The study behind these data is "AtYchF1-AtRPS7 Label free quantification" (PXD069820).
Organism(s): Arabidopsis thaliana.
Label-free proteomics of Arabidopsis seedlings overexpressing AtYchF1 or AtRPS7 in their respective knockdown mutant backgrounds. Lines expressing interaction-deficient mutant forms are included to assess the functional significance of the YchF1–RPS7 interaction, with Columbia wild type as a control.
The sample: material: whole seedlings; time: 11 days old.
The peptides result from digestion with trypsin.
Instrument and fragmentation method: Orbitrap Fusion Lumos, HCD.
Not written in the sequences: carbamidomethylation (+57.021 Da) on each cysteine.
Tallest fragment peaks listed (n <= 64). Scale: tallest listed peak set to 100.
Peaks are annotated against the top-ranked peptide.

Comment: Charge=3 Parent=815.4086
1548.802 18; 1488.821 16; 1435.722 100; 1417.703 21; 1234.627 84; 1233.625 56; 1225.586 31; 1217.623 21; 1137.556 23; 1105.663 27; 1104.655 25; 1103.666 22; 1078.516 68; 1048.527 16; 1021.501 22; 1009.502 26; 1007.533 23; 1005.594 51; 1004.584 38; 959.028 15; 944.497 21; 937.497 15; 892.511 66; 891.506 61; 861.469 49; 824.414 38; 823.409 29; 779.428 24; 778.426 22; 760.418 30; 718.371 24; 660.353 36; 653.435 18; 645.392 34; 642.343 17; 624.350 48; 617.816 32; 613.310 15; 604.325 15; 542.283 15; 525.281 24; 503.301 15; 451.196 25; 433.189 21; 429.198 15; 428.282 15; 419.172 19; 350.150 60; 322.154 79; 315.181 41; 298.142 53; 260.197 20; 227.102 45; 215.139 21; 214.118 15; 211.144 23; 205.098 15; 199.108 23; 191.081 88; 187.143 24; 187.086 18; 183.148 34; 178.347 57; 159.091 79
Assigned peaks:
y2 +LK	260.197
y6	645.392
y7 +D	760.418
y8 +T	861.469
y9 +C	1021.501
y10 +G	1078.516
y11 +F	1225.586
y13 +PL	1435.722
y13++	718.371
y14 +L	1548.802
b2 +YW	350.150
b3 +T	451.196
b7	1009.502
y13-H2O	1417.703
b3-H2O	433.189
a2	322.154
internal WTM	419.172
imm. W	159.091
Top candidate: YWTMWKLPLFGCTDSAQVLK, 99%
Formula: C115H170N26O29S2
Explained intensity: 34%
Bonds covered: 11 of 19
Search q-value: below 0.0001
Precursor neutral mass: 2443.204 Da
Residues the ladder does not order: Y1-W2, M4-K6, P8-L9, S15-V18, L19-K20